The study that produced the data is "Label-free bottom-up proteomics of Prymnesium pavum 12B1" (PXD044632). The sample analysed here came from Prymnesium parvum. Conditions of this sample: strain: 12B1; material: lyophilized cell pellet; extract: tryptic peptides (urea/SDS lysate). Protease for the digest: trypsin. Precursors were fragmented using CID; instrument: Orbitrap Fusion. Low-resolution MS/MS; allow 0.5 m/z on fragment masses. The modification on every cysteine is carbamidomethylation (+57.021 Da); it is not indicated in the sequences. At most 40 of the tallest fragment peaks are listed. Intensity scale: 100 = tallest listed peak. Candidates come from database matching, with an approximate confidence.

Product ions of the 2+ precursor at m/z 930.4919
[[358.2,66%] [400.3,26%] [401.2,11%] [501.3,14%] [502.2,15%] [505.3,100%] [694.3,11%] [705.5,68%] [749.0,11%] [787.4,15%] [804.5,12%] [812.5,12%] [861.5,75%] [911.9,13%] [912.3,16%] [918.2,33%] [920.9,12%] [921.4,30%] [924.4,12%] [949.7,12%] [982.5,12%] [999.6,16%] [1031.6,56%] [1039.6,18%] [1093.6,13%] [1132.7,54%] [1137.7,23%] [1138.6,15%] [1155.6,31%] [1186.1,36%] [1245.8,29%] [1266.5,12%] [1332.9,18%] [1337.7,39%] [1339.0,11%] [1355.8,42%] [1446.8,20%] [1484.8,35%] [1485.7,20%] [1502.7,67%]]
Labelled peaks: y3 at 358.2, y4 at 505.3, y6 at 705.5, y7 at 804.5, y8 at 861.5, y10 at 1031.6, y11 at 1132.7, y12 at 1245.8, y13 at 1332.9, y14 at 1446.8, b10 at 999.6, b12 at 1155.6, b14 at 1355.8, y7-NH3 at 787.4, b8-NH3 at 812.5, b10-NH3 at 982.5, b11-NH3 at 1039.6, b12-H2O at 1137.7, b14-H2O at 1337.7, b15-H2O at 1484.8, precursor-H2O^2 at 921.4, b15-H2O+i at 1485.7
Best hit: GNLENSLTGLGVTVFPNK
Assignment confidence: secure
Modified residues: none | Error: -5.2 ppm | Share of listed intensity explained: 70%